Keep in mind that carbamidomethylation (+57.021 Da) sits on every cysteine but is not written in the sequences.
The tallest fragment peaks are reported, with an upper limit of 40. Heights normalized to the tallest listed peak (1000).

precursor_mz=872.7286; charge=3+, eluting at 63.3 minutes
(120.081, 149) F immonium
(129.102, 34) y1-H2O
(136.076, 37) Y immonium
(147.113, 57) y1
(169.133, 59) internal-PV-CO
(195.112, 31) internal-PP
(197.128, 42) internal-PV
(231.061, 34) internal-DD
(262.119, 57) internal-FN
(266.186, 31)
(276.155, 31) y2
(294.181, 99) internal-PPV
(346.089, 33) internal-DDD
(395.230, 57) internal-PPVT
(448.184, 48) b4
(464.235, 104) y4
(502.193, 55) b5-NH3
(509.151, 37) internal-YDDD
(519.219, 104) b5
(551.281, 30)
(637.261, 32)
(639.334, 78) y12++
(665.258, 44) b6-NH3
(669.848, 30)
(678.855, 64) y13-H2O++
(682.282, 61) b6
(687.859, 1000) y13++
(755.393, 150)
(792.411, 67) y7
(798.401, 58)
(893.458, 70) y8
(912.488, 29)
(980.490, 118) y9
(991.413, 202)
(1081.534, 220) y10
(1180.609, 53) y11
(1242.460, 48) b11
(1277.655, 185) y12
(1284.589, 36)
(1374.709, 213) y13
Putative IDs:
* ADFNAYDDDSQPPVTSTSQISTEK (99%)
Mods: none; Mass error: +4.9 ppm; Explained intensity: 85%; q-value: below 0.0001; Residues the ladder does not order: A1-N4, D7-Q11, S18-I20, S21-T22

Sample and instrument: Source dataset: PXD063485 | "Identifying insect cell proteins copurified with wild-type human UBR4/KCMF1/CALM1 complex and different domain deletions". The biological source of the sample is Trichoplusia ni. Complexes overexpressed in High Five cells, purified by HisTrap and size-exclusion chromatography; in-solution urea denaturation, DTT/IAA, digestion with trypsin, LysC or AspN (semi-specific N-terminal search); Orbitrap Exploris 480. Sample details: strain: High Five cells; material: purified recombinant human UBR4/KCMF1/CALM1 complex with copurified insect proteins; extract: HisTrap affinity and size-exclusion purification. Proteolysis: trypsin. MS/MS on Orbitrap Exploris 480, fragmentation by HCD.